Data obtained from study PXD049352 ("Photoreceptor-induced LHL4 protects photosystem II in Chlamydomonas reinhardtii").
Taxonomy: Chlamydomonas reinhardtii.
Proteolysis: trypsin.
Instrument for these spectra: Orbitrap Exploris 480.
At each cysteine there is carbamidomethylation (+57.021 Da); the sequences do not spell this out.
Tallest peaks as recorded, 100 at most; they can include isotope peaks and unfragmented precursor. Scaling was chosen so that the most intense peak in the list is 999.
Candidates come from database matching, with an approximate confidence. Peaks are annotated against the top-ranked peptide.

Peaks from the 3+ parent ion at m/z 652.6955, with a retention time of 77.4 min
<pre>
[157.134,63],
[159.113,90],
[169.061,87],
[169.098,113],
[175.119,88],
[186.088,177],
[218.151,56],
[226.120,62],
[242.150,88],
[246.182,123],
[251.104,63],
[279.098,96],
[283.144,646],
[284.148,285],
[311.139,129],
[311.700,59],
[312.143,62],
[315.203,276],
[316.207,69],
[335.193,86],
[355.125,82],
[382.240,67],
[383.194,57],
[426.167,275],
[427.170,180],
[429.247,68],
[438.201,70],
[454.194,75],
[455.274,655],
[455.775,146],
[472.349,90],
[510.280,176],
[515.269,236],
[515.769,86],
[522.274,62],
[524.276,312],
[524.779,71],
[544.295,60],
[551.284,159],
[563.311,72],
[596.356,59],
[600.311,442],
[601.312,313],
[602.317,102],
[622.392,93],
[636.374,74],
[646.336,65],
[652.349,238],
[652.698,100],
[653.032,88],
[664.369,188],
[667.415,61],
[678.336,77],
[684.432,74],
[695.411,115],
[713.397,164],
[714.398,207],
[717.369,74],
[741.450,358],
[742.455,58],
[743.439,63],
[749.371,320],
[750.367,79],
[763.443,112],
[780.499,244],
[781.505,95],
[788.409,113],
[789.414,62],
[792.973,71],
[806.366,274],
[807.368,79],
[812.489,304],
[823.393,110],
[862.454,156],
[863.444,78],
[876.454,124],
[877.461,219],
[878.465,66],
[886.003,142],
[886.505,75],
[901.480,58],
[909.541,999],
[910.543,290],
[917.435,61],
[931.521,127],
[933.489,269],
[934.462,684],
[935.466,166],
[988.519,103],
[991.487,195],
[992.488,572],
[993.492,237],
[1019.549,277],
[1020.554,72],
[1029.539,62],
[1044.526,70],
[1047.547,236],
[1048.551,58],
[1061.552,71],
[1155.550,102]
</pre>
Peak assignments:
246.182 → y2
472.349 → y4
684.432 → y6
741.450 → y7
812.489 → y8
909.541 → y9
455.274 → y9²⁺
743.439 → y14²⁺
792.973 → y15²⁺
886.003 → y17²⁺
186.088 → b2
806.366 → b8
934.462 → b9
1047.547 → b10
524.276 → b10²⁺
169.061 → b2-NH3
355.125 → b4-NH3
454.194 → b5-NH3
917.435 → b9-NH3
1029.539 → b10-H2O
515.269 → b10-H2O²⁺
1019.549 → a10
652.698 → precursor³⁺
226.120 → internal PAG
383.194 → internal GPDL
438.201 → internal PAGPD
551.284 → internal PAGPDL
455.775 → y9²⁺ isotope
515.769 → b10-H2O²⁺ isotope
524.779 → b10²⁺ isotope
653.032 → precursor³⁺ isotope
742.455 → y7 isotope
807.368 → b8 isotope
886.505 → y17²⁺ isotope
910.543 → y9 isotope
935.466 → b9 isotope
1020.554 → a10 isotope
1048.551 → b10 isotope
Putative IDs: {"ANGEVVVDKIPAGPDLIVK, carrying a sodium ion in place of a proton (+21.982 Da) at an undetermined site": "90%"}
Protein match: Cytochrome f (petA, P23577) | Neutral mass: 1955.065 Da